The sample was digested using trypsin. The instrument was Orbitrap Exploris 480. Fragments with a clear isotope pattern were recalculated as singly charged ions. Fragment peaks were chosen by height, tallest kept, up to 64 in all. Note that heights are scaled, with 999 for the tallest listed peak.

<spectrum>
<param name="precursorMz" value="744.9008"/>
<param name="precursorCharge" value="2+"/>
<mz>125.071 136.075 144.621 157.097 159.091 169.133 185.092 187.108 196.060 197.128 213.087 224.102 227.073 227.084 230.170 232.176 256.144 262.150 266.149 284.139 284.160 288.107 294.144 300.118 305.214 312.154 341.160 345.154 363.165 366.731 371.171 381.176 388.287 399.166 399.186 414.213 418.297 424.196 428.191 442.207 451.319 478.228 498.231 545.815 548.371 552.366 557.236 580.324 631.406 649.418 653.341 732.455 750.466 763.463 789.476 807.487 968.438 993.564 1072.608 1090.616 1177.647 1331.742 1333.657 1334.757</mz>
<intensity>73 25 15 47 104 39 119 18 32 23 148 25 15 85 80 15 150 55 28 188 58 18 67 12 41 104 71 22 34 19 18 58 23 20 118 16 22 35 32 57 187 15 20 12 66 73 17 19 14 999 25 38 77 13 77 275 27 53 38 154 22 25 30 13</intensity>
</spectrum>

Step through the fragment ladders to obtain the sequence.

A precursor at m/z 744.9008 with charge 2+ means a neutral mass of 1487.787 Da.

Series: y; read from: C-terminus; start: water plus a proton (19.018):
y1 451.319: +432.301 = K(+304.21)
y2 552.366: +101.047 = T
y3 649.418: +97.052 = P
y4 750.466: +101.048 = T
y5 807.487: +57.021 = G
y6 993.564: +186.077 = W
y7 1090.616: +97.052 = P
y8 1177.647: +87.031 = S
Last y ion to whole peptide (MH+): 311.15 = residues not identified by this step

With a proton (1.007) as the starting point, the b ladder from the N-terminus reads:
b2 213.087: +212.080 = a gap consistent with D + P
b3 312.154: +99.067 = V
b4 399.186: +87.032 = S

Together the steps give (212.080 Da)VSPWGTPTK[+304.2071], with each open stretch written as its mass.

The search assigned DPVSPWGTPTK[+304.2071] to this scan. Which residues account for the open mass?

- DP: calculated 212.080, observed 212.080
Total: 1487.794 Da calculated, 1487.787 Da from the precursor.

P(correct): 0.99
Peak labels: 451.32 y1, 552.37 y2, 649.42 y3, 750.47 y4, 807.49 y5, 993.56 y6, 1090.62 y7, 545.82 y7^2, 1177.65 y8, 213.09 b2, 312.15 b3, 399.19 b4, 631.41 y3-H2O, 732.46 y4-H2O, 789.48 y5-H2O, 1072.61 y7-H2O, 580.32 y8-H2O^2, 294.14 b3-H2O, 381.18 b4-H2O, 478.23 b5-H2O, 185.09 a2, 284.16 a3, 169.13 internal PV-CO, 187.11 internal VS, 197.13 internal PV, 256.14 internal PW-CO, 284.14 internal PW, 341.16 internal PWG, 345.15 internal WGT, 371.17 internal SPW, 428.19 internal SPWG, 442.21 internal PWGT, 159.09 imm. W, 305.21 tag ion